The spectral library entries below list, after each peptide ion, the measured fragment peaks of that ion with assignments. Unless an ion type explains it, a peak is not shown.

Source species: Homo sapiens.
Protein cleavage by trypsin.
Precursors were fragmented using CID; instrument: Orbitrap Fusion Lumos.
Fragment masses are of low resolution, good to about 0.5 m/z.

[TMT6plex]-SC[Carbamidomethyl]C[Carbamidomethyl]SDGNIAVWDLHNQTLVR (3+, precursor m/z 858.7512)
[434.40, 19%] = y7++ | [477.29, 7%] = b2 | [488.34, 12%] = y4 | [490.92, 14%] = y8++ | [505.73, 14%] = b7++ | [562.34, 86%] = b8++ | [597.88, 51%] = b9++ | [616.39, 15%] = y5
[637.41, 14%] = b3 | [641.38, 37%] = y10++ | [647.35, 10%] = b10++ | [690.99, 19%] = y11++ | [713.44, 8%] = y6-NH3 | [726.58, 23%] = y12++ | [730.50, 88%] = y6 | [740.38, 15%] = b11++
[839.37, 41%] = b5 | [867.59, 73%] = y7 | [896.36, 16%] = b6 | [923.08, 23%] = b14++ | [979.97, 17%] = b15++ | [980.65, 35%] = y8 | [981.65, 7%] = y8 M+1 | [1010.44, 70%] = b7
[1011.37, 12%] = b7 M+1 | [1044.14, 21%] = b16++ | [1085.75, 10%] = b17-H2O++ | [1094.55, 12%] = b17++ | [1095.65, 73%] = y9 | [1096.59, 7%] = y9 M+1 | [1123.55, 33%] = b8 | [1142.32, 12%] = b18-H2O++
[1151.21, 18%] = b18++ | [1194.50, 59%] = b9 | [1200.62, 45%] = b19++ | [1281.74, 100%] = y10 | [1282.77, 21%] = y10 M+1 | [1293.62, 64%] = b10 | [1380.89, 35%] = y11 | [1381.81, 11%] = y11 M+1
[1451.83, 22%] = y12 | [1479.69, 7%] = b11 | [1594.75, 38%] = b12 | [1707.83, 19%] = b13
Confidence: 0.99

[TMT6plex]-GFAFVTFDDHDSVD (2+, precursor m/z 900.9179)
[505.35, 3%] = b3 | [554.27, 3%] = y5-H2O | [572.33, 6%] = y5 | [652.44, 11%] = b4 | [669.29, 3%] = y6-H2O | [683.89, 12%] = b10++ | [687.33, 8%] = y6 | [741.44, 73%] = b11++
[751.53, 19%] = b5 | [775.93, 44%] = b12-H2O++ | [784.98, 65%] = b12++ | [802.37, 6%] = y7 | [825.53, 100%] = b13-H2O++ | [834.53, 41%] = b6-H2O or b13++ | [852.60, 12%] = b6 | [891.99, 11%] = precursor-H2O++
[949.42, 4%] = y8 | [981.64, 4%] = b7-H2O | [999.66, 7%] = b7 | [1050.53, 9%] = y9 | [1114.63, 25%] = b8 | [1149.49, 4%] = y10 | [1229.66, 26%] = b9 | [1296.61, 4%] = y11
Confidence: 0.99

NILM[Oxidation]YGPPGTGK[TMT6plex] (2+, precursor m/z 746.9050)
[341.29, 5%] = b3 | [376.38, 8%] = y1 | [393.27, 8%] = y6++ | [433.39, 13%] = y2 | [460.36, 7%] = a4 | [488.35, 13%] = b4 | [534.42, 3%] = y3 | [573.43, 4%] = y4-H2O
[576.86, 10%] = y9++ | [591.42, 5%] = y4 | [623.50, 7%] = a5 | [633.47, 36%] = y10++ or b5-H2O | [651.41, 20%] = b5 | [680.48, 4%] = a6 | [688.55, 9%] = y5 | [691.43, 21%] = b6-NH3
[708.48, 41%] = b6 | [738.14, 19%] = precursor-H2O++ | [767.59, 6%] = y6-H2O | [785.58, 100%] = y6 | [824.57, 3%] = y7-H2O | [842.62, 68%] = y7 | [1005.68, 37%] = y8 | [1042.53, 3%] = b10-H2O
[1060.58, 8%] = b10 | [1117.64, 6%] = b11 | [1152.63, 12%] = y9 | [1265.74, 3%] = y10
Confidence: 0.99

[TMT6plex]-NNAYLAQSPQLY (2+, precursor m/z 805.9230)
[520.29, 72%] = y4 | [529.31, 11%] = b3 | [589.40, 9%] = y5-H2O | [607.33, 100%] = y5 | [692.43, 71%] = b4 | [735.43, 24%] = y6 | [876.53, 36%] = b6 | [919.63, 19%] = y8
[1004.60, 84%] = b7 | [1091.64, 69%] = b8
Confidence: 0.99

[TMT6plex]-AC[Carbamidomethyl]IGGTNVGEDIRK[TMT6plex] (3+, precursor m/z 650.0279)
[301.24, 4%] = b1 | [323.42, 100%] = y3++ | [376.30, 18%] = y1 | [377.29, 5%] = y1 M+1 | [380.90, 9%] = y4++ | [433.35, 4%] = a2 | [461.20, 9%] = b2 | [502.01, 6%] = b8++
[515.45, 10%] = y2-NH3 | [516.40, 4%] = y2-NH3 M+1 | [523.55, 3%] = y7++ | [546.28, 3%] = a3 | [574.43, 6%] = b3 | [628.44, 5%] = y3-NH3 | [631.37, 6%] = b4 | [687.86, 6%] = y11++
[744.79, 13%] = y12++ | [903.56, 8%] = b7 | [929.54, 3%] = y6-NH3 | [1188.59, 3%] = b10 | [1303.62, 19%] = b11
Confidence: 0.99